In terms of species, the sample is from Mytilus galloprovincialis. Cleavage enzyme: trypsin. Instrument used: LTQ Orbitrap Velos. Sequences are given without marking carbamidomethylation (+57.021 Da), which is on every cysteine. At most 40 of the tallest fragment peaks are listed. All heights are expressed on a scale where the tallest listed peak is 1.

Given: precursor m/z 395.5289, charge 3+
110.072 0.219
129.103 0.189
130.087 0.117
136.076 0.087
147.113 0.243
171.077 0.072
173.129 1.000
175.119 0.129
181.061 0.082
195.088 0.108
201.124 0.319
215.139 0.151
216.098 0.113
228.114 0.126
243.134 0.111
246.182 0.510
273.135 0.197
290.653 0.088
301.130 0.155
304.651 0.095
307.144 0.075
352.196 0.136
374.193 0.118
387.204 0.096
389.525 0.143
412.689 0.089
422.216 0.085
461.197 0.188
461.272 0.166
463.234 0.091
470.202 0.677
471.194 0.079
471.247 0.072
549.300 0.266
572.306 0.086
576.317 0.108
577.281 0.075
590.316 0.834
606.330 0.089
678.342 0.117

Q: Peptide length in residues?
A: Peptide length = 10 residues.

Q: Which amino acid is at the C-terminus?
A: Lysine [K].

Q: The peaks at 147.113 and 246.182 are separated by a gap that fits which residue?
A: The two peaks differ by 99.069; this matches valine (V), residue mass 99.068.

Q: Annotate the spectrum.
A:
147.113	y1 +K
246.182	y2 +V
577.281	y5 +TDD
301.130	b2 +HY
304.651	b5^2+ +LGH
412.689	b7^2+ +TD
470.202	b8^2+ +D
129.103	y1-H2O
130.087	y1-NH3
461.197	b8-H2O^2+
273.135	a2
389.525	parent-H2O^3+
110.072	imm(H)
136.076	imm(Y)

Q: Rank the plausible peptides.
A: HYLGHTDDVK
Probability correct: 99%

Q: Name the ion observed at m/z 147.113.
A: The peak at m/z 147.113 is y1: the last residue (K), charge 1+.

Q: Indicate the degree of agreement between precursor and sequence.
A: The m/z calculates to 395.5280, so the error is +2.3 ppm.

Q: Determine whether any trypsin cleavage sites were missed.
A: None.

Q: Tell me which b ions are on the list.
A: b2, b5, b7 and b8.